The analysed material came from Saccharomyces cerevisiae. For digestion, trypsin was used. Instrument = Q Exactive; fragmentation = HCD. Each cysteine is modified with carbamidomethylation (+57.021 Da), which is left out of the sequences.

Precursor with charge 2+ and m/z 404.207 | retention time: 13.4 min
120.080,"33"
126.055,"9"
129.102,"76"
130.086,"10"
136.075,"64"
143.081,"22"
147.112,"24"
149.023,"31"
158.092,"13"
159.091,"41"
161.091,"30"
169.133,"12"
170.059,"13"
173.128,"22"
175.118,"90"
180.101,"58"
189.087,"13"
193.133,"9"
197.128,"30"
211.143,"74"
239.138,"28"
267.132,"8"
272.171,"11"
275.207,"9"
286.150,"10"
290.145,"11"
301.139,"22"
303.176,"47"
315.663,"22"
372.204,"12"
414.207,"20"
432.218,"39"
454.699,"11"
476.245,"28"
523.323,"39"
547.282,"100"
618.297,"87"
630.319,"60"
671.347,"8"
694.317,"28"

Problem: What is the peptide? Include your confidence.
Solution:
1) IM(+15.99)ASVDR (prob. 0.99)

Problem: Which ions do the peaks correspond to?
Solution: 158.092 (y1-17) | 175.118 (y1) | 197.128 (b2-64) | 290.145 (y2) | 372.204 (prec-64^2) | 476.245 (y4) | 547.282 (y5) | 630.319 (y6-64) | 694.317 (y6)

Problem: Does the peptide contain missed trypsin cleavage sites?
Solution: Count: 0.

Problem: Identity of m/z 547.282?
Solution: m/z: 547.282 | Ion: y5 | Description: the last 5 residues (ASVDR), charge 1+